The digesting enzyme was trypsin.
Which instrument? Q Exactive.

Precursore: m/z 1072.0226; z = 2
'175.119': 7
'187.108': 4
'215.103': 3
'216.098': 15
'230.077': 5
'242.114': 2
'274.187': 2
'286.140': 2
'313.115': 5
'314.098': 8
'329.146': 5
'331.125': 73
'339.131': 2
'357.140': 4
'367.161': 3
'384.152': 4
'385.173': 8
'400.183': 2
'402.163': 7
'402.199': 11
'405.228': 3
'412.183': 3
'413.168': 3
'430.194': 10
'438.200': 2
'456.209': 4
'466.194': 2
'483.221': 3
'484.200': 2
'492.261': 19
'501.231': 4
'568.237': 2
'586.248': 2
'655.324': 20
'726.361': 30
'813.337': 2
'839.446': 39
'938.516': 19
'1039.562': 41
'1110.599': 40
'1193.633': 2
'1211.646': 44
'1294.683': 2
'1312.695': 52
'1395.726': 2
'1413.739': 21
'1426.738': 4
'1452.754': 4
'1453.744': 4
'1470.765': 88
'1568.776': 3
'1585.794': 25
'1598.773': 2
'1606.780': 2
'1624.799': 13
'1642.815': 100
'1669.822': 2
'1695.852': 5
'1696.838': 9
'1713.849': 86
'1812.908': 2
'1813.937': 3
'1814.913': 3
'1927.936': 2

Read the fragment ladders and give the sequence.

From precursor m/z 1072.0226 and charge 2+, the neutral mass comes to 2142.031 Da.

y fragments, read from the C-terminus, starting with one water and one proton (19.018):
y1 175.119: +156.101 = R
y2 274.187: +99.068 = V
y3 405.228: +131.041 = M
y4 492.261: +87.033 = S
y5 655.324: +163.063 = Y
y6 726.361: +71.037 = A
y7 839.446: +113.085 = L/I
y8 938.516: +99.070 = V
y9 1039.562: +101.046 = T
y10 1110.599: +71.037 = A
y11 1211.646: +101.047 = T
y12 1312.695: +101.049 = T
y13 1413.739: +101.044 = T
y14 1470.765: +57.026 = G
y15 1585.794: +115.029 = D
y16 1642.815: +57.021 = G
y17 1713.849: +71.034 = A
y18 1812.908: +99.059 = V
y19 1927.936: +115.028 = D
Subtract the last y ion from the whole peptide (MH+): 215.10 = maybe N + T, or Q + S; order not shown

b ladder (N-terminus first), start = proton (1.007):
b2 216.098: +215.091 = maybe N + T, or Q + S; order not shown
b3 331.125: +115.027 = D
b4 430.194: +99.069 = V
b5 501.231: +71.037 = A

These steps get as far as <gap 215.091>DVAGDGTTTATVLAYSMVR, leaving the gaps open. Mass does not tell L from I, so L stands for either.

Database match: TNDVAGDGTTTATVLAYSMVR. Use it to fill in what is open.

TN weighs 215.091, for the gap of 215.091.
The whole peptide comes to 2142.026 Da, against 2142.031 measured.

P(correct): 99%
Peak annotations:
y1: 175.119
internal DV-CO: 187.108
internal DV: 215.103
b2: 216.098
internal ND: 230.077
y2: 274.187
internal DVA: 286.140
b3-H2O: 313.115
b3-NH3: 314.098
internal NDV: 329.146
b3: 331.125
internal NDVA: 400.183
a4: 402.199
y3: 405.228
b4-H2O: 412.183
b4-NH3: 413.168
b4: 430.194
b5-H2O: 483.221
b5-NH3: 484.200
y4: 492.261
b5: 501.231
y5: 655.324
y6: 726.361
b9-H2O: 813.337
y7: 839.446
y8: 938.516
y9: 1039.562
y10: 1110.599
y11-H2O: 1193.633
y11: 1211.646
y12-H2O: 1294.683
y12: 1312.695
y13-H2O: 1395.726
y13: 1413.739
y14-H2O: 1452.754
y14-NH3: 1453.744
y14: 1470.765
y15-NH3: 1568.776
y15: 1585.794
y16-H2O: 1624.799
y16: 1642.815
y17-H2O: 1695.852
y17-NH3: 1696.838
y17: 1713.849
y18: 1812.908
y19: 1927.936